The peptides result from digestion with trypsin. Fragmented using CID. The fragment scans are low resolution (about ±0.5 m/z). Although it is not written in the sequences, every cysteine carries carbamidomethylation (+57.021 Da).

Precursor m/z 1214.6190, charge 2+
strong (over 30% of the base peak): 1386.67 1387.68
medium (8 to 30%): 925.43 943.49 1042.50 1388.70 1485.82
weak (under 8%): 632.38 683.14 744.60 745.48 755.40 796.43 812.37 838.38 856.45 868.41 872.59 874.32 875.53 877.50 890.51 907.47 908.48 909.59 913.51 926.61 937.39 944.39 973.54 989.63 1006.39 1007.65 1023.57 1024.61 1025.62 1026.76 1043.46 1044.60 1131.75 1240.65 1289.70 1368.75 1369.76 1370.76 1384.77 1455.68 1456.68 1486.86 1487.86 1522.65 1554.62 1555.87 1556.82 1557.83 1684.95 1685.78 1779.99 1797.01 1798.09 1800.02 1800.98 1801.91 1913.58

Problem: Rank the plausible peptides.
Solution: SSLLVEDQAVPTGSAVEIDNQQK (confident)

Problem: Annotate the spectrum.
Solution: y5 at 632.38, y6 at 745.48, y7-H2O at 856.45, y7 at 874.32, b9-H2O at 925.43, b9 at 943.49, b9 13C at 944.39, y8 at 973.54, b10-H2O at 1024.61, b10 at 1042.50, b10 13C at 1043.46, y9 at 1044.60, b12 at 1240.65, y13-H2O at 1368.75, y13-NH3 at 1369.76, y13-NH3 13C at 1370.76, y13 at 1386.67, y13 13C at 1387.68, y14 at 1485.82, y14 13C at 1486.86, y15 at 1556.82, y15 13C at 1557.83, b18 at 1797.01, b18 13C at 1798.09

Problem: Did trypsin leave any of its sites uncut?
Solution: There are none.